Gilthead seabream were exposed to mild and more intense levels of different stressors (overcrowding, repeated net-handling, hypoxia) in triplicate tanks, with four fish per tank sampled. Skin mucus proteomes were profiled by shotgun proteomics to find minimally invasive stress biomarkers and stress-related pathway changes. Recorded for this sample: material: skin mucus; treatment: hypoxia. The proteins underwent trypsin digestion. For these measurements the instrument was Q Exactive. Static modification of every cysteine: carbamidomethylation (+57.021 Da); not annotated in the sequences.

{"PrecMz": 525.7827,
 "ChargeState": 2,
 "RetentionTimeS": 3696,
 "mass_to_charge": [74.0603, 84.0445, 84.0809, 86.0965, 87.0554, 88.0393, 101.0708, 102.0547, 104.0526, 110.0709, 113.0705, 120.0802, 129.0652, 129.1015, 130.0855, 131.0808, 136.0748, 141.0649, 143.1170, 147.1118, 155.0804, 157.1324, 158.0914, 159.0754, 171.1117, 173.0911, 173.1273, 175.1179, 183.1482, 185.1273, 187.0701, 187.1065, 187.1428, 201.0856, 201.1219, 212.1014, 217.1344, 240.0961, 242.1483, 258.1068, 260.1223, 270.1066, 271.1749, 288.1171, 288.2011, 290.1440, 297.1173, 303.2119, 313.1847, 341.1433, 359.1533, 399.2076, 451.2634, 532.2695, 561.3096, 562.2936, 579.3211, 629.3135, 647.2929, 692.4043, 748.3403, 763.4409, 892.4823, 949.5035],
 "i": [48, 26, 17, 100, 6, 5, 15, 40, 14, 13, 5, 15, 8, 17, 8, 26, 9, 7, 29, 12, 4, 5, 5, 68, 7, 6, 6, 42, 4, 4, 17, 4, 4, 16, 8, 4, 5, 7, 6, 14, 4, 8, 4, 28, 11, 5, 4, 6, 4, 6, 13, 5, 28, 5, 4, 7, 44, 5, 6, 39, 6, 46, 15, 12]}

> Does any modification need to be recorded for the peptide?
The answer is no.

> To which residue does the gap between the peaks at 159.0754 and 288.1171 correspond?
Between the peaks lies a gap of 129.0417, matching glutamate (E), for which the residue mass is 129.0426.

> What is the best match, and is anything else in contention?
TGEALQYLR
Assignment confidence: 99%

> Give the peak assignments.
175.1179: y1
288.2011: y2
451.2634: y3
579.3211: y4
692.4043: y5
763.4409: y6
892.4823: y7
949.5035: y8
159.0754: b2
288.1171: b3
359.1533: b4
158.0914: y1-NH3
271.1749: y2-NH3
561.3096: y4-H2O
562.2936: y4-NH3
141.0649: b2-H2O
270.1066: b3-H2O
341.1433: b4-H2O
74.0603: a1
131.0808: a2
260.1223: a3
157.1324: internal AL-CO
173.0911: internal EA-CO
185.1273: internal AL
187.0701: internal GE
201.0856: internal EA
240.0961: internal GEA-H2O
242.1483: internal LQ
258.1068: internal GEA
313.1847: internal ALQ
84.0445: imm(E-H2O)
86.0965: imm(L/I)
101.0708: imm(Q)
102.0547: imm(E)
136.0748: imm(Y)